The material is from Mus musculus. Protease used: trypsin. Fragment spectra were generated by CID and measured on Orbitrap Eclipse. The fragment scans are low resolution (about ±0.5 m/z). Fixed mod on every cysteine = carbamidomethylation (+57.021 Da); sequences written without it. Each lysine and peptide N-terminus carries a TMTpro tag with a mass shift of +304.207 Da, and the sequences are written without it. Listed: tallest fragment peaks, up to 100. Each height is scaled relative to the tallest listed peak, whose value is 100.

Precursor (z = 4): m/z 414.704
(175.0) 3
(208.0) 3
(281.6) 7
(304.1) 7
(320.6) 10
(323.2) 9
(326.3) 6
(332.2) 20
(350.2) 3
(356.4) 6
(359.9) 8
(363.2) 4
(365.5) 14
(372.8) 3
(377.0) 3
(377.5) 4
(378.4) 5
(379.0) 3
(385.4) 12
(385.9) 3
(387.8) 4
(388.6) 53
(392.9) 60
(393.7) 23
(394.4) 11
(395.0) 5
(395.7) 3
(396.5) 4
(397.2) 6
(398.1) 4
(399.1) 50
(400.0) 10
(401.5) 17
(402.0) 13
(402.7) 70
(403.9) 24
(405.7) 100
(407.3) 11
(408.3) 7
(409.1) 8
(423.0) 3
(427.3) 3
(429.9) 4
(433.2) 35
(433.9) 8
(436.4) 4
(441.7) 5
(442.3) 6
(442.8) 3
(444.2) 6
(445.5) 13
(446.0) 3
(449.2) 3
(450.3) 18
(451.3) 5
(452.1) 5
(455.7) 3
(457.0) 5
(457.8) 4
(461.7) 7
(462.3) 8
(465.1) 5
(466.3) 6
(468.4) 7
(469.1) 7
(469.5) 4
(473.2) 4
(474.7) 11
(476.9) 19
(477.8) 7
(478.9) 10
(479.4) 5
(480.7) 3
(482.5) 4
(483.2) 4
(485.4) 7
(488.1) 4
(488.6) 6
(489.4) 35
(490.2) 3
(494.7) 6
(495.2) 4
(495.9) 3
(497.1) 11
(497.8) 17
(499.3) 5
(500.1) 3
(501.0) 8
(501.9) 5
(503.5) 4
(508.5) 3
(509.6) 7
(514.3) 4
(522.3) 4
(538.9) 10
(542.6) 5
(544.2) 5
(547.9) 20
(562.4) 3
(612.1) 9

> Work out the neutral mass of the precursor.
1654.787 Da, found by subtracting 1.00728 from the m/z and multiplying the difference by 4.

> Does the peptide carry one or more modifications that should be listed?
No reportable modification.

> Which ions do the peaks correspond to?
y10³⁺ 405.7 | y3 433.2 | b7²⁺ 547.9 | y5²⁺ or b6³⁺ 332.2 | b6²⁺ 497.1 | b1 442.3

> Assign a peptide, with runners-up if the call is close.
HHLDGETEEER
Certainty: high
Not ruled out: none close